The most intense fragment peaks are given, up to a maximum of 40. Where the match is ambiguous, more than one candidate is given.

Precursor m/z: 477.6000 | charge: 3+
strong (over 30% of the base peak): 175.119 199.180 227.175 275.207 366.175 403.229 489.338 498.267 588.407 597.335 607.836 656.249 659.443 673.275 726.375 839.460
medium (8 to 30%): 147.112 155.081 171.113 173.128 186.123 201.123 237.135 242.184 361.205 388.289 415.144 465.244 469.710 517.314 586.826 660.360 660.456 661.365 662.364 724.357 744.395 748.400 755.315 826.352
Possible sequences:
#1 [+43.0058]-KSPDSDVAVTLKK, 0.90
Error: +0.4 ppm
Share of listed intensity explained: 34%
Backbone bonds with an ion: 8 of 12
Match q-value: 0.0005
Measured neutral mass: 1429.778 Da
Order not shown by the fragments: K1-S2, P3-D6
Labelled peaks: {"659.443": "y6", "489.338": "y4", "588.407": "y5", "656.249": "b6-NH3", "673.275": "b6", "275.207": "y2", "147.112": "y1", "755.315": "b7-NH3", "388.289": "y3", "415.144": "int PDSD", "826.352": "b8-NH3", "586.826": "y11(2+)"}

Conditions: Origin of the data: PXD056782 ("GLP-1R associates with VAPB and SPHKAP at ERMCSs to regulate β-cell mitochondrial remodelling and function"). Species: Rattus norvegicus. The study asks how the activated GLP-1 receptor in pancreatic beta cells links to mitochondrial remodelling. Anti-FLAG co-immunoprecipitates from rat INS-1 832/3 cells stably expressing SNAP/FLAG-tagged human GLP-1R were analysed by label-free LC-MS/MS to define receptor interactors under vehicle versus brief agonist stimulation. Anti-FLAG bead pull-down of SNAP/FLAG-hGLP-1R from INS-1 832/3 lysates; on-bead trypsin digestion in 1 M urea, C18 desalting; nano-LC on 75 cm C18 column, 90 min gradient; Q Exactive positive-mode DDA top-12 HCD. Protease for the digest: trypsin. Instrument: Q Exactive, HCD.